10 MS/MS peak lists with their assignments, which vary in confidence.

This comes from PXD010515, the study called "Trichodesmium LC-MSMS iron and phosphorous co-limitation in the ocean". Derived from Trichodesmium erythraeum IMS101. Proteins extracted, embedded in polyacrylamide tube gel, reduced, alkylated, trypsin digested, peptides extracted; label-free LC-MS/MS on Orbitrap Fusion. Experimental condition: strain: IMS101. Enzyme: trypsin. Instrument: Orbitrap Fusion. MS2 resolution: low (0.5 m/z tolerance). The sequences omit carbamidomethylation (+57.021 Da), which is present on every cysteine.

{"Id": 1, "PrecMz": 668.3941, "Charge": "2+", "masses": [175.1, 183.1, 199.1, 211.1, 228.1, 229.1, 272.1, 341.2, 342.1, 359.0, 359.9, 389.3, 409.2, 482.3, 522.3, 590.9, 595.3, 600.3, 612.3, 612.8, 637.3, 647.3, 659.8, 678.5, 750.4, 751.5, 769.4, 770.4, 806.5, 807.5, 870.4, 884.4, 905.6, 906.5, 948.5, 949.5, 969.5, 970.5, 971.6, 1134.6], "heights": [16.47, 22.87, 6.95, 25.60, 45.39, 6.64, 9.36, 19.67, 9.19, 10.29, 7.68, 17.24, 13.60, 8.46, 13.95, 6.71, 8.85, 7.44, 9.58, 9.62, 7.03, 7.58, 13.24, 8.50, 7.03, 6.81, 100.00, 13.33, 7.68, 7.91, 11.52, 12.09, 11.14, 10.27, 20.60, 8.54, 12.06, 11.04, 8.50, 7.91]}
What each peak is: y1 at 175.1 | y8 at 969.5 | y7 at 870.4 | y2 at 272.1 | y5 at 595.3 | y4 at 482.3
Best candidate: GVPIVQM[Oxidation]LPIPR
Probability correct: 0.90
PTMs: oxidation on M7 | Error: -0.6 ppm | Explained intensity: 12% | From protein: DNA gyrase subunit A (gyrA, Q10X34) | Location: 586-597 | Taxon: Trichodesmium erythraeum

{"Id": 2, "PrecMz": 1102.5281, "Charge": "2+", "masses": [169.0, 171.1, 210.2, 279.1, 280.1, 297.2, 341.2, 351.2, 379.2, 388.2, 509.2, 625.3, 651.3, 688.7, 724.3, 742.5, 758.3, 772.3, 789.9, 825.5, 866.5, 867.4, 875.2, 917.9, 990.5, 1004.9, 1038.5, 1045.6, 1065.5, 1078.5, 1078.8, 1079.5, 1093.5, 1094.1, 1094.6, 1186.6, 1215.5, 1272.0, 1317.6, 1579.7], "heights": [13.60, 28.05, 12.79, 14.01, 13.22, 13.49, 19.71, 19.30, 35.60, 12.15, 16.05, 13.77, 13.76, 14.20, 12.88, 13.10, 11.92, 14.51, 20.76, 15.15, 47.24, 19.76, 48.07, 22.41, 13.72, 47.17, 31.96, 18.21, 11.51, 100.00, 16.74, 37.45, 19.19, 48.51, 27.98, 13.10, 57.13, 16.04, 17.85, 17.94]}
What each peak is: y9 at 1078.5 | y10 at 1215.5 | y7 at 866.5 | b4-NH3 at 379.2 | y18^2+ at 1038.5 | y13^2+ at 789.9 | y7 isotope at 867.4 | prec-H2O^2+ at 1093.5 | b5-H2O at 509.2 | b3-H2O at 279.1 | b3 at 297.2 | b7-NH3 at 724.3 | y3 at 388.2
Best candidate: QPAVMVDFTHPDSVYENVR
Probability correct: 0.90
PTMs: none | Error: +2.2 ppm | Explained intensity: 42% | From protein: 4-hydroxy-tetrahydrodipicolinate reductase (dapB, Q10YI1) | Location: 78-96 | Taxon: Trichodesmium erythraeum

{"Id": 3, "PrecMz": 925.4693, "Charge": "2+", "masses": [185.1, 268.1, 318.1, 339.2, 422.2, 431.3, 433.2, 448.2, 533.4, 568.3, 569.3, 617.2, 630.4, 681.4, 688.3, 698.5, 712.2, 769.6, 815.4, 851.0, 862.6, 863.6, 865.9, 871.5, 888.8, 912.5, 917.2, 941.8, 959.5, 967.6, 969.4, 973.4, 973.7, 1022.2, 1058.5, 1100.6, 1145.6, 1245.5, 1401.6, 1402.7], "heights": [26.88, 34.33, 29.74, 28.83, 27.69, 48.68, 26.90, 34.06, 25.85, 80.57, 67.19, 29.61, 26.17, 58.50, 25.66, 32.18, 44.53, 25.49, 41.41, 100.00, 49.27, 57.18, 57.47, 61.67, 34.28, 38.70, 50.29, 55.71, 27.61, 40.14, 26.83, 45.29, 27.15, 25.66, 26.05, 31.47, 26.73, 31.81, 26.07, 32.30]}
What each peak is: y5 at 568.3 | y6 at 681.4 | y4 at 431.3 | a5 at 448.2 | y11 at 1245.5 | y3 at 318.1 | b2-H2O at 185.1 | b13-H2O at 1401.6 | b7-H2O at 688.3
Best candidate: TTTATETSVNYLHIGNK
Probability correct: 0.90
PTMs: none | Error: +1.2 ppm | Explained intensity: 23% | From protein: TPR repeat (Tery_1499, Q115N9) | Location: 2-18 | Taxon: Trichodesmium erythraeum

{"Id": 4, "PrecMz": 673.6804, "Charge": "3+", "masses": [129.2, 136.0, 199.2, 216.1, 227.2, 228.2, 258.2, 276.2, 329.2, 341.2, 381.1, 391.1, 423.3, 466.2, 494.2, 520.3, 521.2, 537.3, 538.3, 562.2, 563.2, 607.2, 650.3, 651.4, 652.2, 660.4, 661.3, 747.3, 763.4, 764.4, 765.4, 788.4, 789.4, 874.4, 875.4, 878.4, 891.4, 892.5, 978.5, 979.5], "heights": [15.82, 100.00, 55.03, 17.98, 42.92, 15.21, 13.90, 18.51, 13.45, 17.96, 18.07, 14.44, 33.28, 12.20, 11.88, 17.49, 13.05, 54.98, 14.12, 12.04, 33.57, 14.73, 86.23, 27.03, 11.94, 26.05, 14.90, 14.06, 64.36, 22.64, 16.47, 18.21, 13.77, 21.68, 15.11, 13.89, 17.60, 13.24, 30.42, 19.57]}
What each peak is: immonium Y at 136.0 | y5 at 650.3 | y6 at 763.4 | a2 at 199.2 | y4 at 537.3 | b2 at 227.2 | y3 at 423.3 | y8 at 978.5 | y5 isotope at 651.4 | y6 isotope at 764.4 | y7-NH3 at 874.4 | y8 isotope at 979.5 | y2 at 276.2 | y7 at 891.4 | y4-NH3 at 520.3 | y1-H2O at 129.2 | y7-NH3 isotope at 875.4 | y10^2+ at 607.2 | y4 isotope at 538.3 | y2-H2O at 258.2 | b8 at 878.4 | y9-H2O^2+ at 562.2
Best candidate: LLICGYSAYSQIINFEK
Probability correct: 0.99
PTMs: only the fixed ones | Error: +0.5 ppm | Explained intensity: 71% | From protein: Serine hydroxymethyltransferase (glyA, Q111H1) | Location: 169-185 | Taxon: Trichodesmium erythraeum

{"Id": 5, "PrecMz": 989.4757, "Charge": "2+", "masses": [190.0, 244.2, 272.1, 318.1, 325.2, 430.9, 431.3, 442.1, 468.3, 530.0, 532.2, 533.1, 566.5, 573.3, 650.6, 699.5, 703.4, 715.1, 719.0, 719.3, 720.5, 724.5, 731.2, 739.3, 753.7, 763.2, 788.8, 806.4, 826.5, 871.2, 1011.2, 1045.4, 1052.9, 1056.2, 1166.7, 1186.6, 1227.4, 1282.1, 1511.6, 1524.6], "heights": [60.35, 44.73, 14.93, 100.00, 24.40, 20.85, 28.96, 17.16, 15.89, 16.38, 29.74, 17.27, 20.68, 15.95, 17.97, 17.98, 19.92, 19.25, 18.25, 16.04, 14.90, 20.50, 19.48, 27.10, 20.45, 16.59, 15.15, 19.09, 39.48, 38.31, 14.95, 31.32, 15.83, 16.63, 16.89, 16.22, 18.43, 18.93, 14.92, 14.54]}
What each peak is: b2 at 318.1 | b1 at 190.0 | y2 at 244.2 | b4 at 532.2 | b3 at 431.3 | y13-H2O^2+ at 715.1 | y4-H2O at 442.1 | b10-H2O at 1186.6 | y5 at 573.3
Best candidate: [Acetyl]-M[Oxidation]QLTTTQLDNSNIDTPK
Probability correct: 0.90
PTMs: acetylation on the N-terminus and oxidation on M1 | Error: +0.4 ppm | Explained intensity: 35% | From protein: Cobalamin synthesis protein, P47K (Tery_0441, Q119C4) | Location: 1-17 | Taxon: Trichodesmium erythraeum

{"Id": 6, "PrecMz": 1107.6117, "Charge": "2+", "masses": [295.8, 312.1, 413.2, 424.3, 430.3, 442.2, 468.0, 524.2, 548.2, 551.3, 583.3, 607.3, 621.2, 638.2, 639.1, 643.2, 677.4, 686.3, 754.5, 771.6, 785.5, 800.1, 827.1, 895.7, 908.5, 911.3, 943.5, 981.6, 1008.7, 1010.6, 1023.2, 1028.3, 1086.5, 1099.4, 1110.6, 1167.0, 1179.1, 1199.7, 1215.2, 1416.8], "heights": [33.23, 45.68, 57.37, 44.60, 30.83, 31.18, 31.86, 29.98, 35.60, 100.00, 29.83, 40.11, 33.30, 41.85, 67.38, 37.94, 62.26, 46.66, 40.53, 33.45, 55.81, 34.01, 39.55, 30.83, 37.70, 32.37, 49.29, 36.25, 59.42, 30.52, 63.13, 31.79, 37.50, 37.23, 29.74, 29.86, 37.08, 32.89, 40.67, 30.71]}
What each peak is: y10 at 1086.5 | y11 at 1199.7 | b11-H2O at 1110.6
Best candidate: DKDSIAAANELGLIMILTGIR
Probability correct: 0.60

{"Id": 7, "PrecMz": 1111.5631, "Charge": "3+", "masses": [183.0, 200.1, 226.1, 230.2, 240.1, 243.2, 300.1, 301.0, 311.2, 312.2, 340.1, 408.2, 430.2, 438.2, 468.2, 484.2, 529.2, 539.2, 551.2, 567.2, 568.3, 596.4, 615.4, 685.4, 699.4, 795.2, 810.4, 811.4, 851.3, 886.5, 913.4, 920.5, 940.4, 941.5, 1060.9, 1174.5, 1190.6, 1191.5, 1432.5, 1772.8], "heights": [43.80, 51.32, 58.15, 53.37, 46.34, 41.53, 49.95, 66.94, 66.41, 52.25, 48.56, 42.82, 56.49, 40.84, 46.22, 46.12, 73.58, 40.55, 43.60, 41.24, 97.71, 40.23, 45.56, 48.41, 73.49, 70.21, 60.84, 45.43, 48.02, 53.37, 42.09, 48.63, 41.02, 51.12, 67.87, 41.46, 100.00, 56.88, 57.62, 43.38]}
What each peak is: y11 at 1190.6 | y6 at 568.3 | b5 at 529.2 | y7 at 699.4 | b3-H2O at 311.2 | y13 at 1432.5 | y11 isotope at 1191.5 | b7 at 685.4 | y3-H2O at 243.2 | y9 at 940.4
Best candidate: VTQAEVGNIFFVEQPQLNQSYIQMGHLGGK
Probability correct: 0.60

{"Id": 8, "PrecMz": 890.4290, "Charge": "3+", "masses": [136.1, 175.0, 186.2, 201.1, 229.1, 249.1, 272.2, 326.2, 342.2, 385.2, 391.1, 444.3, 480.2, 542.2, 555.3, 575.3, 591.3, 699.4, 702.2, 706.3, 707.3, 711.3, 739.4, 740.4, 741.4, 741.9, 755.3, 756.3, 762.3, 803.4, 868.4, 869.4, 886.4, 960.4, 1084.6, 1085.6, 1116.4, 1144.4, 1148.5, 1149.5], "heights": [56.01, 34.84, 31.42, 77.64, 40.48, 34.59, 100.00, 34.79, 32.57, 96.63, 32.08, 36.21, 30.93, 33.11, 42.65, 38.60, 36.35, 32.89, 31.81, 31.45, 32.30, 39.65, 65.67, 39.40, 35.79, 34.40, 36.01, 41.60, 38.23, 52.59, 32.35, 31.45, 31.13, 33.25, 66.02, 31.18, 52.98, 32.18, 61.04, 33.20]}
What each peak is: y2 at 272.2 | y3 at 385.2 | a2 at 201.1 | y10 at 1148.5 | immonium Y at 136.1 | y7 at 803.4 | y5 at 555.3 | b2 at 229.1 | y1 at 175.0 | y10 isotope at 1149.5 | b3 at 342.2 | b6 at 706.3
Best candidate: DILSNYLQADSMAVDTETM[Oxidation]GLLPR
Probability correct: 0.90
PTMs: oxidation on M19 | Error: -2.7 ppm | Explained intensity: 39% | From protein: 3'-5' exonuclease (Tery_1621, Q115C4) | Location: 14-37 | Taxon: Trichodesmium erythraeum

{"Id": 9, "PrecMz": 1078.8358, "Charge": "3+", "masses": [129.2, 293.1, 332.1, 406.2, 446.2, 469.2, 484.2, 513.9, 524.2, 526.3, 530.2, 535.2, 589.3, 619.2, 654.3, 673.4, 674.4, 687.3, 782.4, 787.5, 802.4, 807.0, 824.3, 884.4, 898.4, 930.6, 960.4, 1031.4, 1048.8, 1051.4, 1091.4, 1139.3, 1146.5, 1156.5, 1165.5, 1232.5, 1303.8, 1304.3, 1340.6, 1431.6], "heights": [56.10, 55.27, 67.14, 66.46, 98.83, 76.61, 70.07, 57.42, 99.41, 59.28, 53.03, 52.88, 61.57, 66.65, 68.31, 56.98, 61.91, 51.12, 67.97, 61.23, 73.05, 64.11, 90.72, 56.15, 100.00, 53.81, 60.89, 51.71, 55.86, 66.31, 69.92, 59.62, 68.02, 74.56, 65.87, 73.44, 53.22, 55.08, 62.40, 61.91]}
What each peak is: y8 at 898.4 | b3 at 332.1 | y4 at 406.2 | y25^2+ at 1303.8 | y5 at 535.2
Best candidate: EMAISPVDATTTSVSEGM[Oxidation]ELGTISYLEDSGK
Probability correct: 0.40
Other contenders: EM[Oxidation]AISPVDATTTSVSEGMELGTISYLEDSGK (0.20)
The doubt is over which residue is modified.

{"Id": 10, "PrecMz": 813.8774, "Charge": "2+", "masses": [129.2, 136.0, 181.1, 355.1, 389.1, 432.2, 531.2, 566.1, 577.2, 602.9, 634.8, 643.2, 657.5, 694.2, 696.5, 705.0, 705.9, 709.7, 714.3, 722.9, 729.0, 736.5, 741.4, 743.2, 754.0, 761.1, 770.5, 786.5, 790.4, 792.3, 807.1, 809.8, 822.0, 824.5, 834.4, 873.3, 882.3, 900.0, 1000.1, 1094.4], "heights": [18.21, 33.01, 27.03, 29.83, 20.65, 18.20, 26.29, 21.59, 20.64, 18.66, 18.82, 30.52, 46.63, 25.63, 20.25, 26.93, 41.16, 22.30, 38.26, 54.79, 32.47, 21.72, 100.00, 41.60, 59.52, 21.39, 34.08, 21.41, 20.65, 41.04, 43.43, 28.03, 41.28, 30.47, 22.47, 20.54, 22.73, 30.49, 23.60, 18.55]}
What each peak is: none
Best candidate: no confident match